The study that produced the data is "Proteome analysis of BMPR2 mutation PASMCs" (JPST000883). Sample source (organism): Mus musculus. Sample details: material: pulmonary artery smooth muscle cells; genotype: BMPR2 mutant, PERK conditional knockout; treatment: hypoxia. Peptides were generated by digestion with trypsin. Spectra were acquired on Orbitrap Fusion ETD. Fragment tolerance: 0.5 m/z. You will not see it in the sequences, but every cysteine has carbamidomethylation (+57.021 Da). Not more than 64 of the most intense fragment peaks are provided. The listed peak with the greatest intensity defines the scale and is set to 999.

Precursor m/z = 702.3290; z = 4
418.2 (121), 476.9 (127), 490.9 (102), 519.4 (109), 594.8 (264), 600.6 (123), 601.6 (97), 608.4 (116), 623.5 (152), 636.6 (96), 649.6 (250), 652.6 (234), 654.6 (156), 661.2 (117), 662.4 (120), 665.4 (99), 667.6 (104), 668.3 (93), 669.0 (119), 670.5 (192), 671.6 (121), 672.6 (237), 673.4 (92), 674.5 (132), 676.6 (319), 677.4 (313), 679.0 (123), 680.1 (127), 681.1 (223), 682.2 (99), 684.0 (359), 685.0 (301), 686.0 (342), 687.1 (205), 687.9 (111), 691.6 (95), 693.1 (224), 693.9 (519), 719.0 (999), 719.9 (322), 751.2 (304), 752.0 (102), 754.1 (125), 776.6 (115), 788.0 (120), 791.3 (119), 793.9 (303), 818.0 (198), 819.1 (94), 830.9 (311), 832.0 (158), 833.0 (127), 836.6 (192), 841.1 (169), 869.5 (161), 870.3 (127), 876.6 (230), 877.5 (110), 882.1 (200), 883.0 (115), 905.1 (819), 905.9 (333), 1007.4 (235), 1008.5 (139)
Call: EAVQKFTGHGAEDSRADQFANEWGR (high)
Mods: none
Formula: C120H176N38O41
Calculated mass: 2805.2855 Da
Explained intensity: 30%
Bond coverage: 10 of 24
Source protein: Serum amyloid A-3 protein (Saa3, P04918)
Measured neutral mass: 2805.287 Da
Order not shown by the fragments: E1-Q4, F6-H9, S14-D17, Q18-A20, N21-E22, W23-R25
Fragment matches:
* 719.0 = y12 2+
* 905.1 = y16 2+
* 686.0 = b13 2+
* 751.2 = y20 3+
* 793.9 = y21 3+
* 1007.4 = y8
* 876.6 = y15 2+
* 841.1 = y14 2+
* 1008.5 = y8 isotope
* 418.2 = y3
* 661.2 = y5
* 776.6 = y13 2+